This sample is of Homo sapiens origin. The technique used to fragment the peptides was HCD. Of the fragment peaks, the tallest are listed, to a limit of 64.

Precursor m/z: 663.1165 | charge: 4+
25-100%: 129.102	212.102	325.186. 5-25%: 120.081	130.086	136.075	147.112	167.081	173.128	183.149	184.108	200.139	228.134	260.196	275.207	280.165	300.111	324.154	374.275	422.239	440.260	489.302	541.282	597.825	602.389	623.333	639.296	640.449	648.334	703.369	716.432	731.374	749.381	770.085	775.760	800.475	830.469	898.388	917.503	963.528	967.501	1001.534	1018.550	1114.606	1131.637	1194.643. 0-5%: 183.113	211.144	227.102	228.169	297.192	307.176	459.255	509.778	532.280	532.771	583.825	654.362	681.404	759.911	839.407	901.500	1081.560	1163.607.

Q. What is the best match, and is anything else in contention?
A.
1. PNLPPETVDSLKNILTSNNIDVKK [very strong]

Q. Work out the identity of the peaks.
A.
212.102: b2
129.102: y1-H2O
325.186: b3
1018.550: y9
147.112: y1
917.503: y8
200.139: NL-CO internal
775.760: y21^3
489.302: y4
275.207: y2
374.275: y3
130.086: y1-NH3
1131.637: y10
184.108: a2
422.239: b4
228.134: NL internal
648.334: b6
1114.606: y20^2
183.149: LP-CO internal
749.381: b7
324.154: PPE internal
703.369: b13^2
830.469: y7
716.432: y6
800.475: y14^2
639.296: PPETVD internal
602.389: y5
731.374: b7-H2O
901.500: y16^2
227.102: PE internal
211.144: LP internal
297.192: a3
228.169: VK internal
759.911: b14^2
509.778: y9^2
459.255: y8^2
307.176: b3-H2O

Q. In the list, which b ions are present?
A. b2, b3, b4, b6, b7, b13 and b14.

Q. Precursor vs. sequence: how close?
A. The calculated m/z is 663.1169, so the error is -0.6 ppm.